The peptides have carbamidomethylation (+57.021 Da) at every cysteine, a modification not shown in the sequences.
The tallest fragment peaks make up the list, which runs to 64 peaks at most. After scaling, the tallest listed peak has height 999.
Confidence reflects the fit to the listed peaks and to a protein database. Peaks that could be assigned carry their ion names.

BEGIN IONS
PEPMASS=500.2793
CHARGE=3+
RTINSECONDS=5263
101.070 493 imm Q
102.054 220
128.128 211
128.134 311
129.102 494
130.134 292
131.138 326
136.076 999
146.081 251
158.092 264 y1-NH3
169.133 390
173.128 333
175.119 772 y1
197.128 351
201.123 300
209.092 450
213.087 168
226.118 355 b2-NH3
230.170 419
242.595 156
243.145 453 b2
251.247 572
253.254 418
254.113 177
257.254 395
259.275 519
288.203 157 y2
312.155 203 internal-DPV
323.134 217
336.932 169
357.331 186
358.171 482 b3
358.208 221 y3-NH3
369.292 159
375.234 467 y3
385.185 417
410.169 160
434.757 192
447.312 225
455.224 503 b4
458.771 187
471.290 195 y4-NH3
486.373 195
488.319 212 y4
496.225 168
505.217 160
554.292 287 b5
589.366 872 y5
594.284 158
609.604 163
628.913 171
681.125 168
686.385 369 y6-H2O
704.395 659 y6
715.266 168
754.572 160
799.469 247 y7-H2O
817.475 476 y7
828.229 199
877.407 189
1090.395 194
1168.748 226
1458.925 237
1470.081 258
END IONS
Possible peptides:
#1 NKDPVQLDTLSIR, probability 0.99
PTMs: none | Matched intensity: 38% | Bonds covered: 11 of 12 | From protein: Small nuclear ribonucleoprotein Sm D1 (MGAL_10B054828, A0A8B6FAI5) | Position in protein: 49-61 | Taxon: Mytilus galloprovincialis | Precursor neutral mass: 1497.816 Da

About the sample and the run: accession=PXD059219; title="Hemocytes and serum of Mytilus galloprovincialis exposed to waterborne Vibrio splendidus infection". Source species: Mytilus galloprovincialis. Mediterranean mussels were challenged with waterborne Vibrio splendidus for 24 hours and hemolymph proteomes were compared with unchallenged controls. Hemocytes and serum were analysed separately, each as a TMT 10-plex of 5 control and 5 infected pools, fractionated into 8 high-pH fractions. Sample details: run type: fraction series; material: hemocytes; tmt mix: 5 control and 5 Vibrio splendidus infected pools; fraction: high pH fraction 2. The protease used was trypsin. Instrument for these spectra: LTQ Orbitrap Elite.